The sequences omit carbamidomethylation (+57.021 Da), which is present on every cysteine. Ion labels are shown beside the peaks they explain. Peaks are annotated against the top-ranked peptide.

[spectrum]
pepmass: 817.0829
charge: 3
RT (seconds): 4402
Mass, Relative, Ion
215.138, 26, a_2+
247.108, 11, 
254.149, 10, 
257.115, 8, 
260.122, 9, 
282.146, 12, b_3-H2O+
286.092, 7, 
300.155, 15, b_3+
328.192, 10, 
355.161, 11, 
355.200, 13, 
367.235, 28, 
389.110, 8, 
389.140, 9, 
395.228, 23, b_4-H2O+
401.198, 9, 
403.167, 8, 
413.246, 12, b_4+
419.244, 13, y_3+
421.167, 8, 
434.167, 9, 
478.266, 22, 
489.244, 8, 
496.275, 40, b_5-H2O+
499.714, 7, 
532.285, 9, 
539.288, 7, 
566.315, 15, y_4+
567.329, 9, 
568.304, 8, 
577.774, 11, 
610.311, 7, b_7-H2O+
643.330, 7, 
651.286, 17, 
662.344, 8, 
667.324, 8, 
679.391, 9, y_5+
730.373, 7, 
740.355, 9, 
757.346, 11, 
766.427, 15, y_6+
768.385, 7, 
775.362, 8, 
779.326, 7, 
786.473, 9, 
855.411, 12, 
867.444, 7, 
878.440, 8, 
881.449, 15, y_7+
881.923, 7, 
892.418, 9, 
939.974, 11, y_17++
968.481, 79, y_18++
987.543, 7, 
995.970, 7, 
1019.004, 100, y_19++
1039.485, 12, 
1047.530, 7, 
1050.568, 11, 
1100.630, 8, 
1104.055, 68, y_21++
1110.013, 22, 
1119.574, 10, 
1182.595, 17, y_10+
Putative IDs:
  EIGLTGGNIFHGAMGLDSLFLMR	very high
Theoretical neutral mass: 2448.2294 Da | Error: -1.0 ppm | Matched intensity: 50% | Precursor neutral mass: 2448.227 Da | Order not fixed by the main ion series: E1-I2, G7-A13, M14-L16, L21-R23

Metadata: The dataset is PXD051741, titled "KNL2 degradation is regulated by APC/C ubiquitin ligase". This sample is of Arabidopsis thaliana origin. Sample details: extract: IgG bead affinity purification, in-gel tryptic digest. For digestion, trypsin was used. The instrument used was maXis.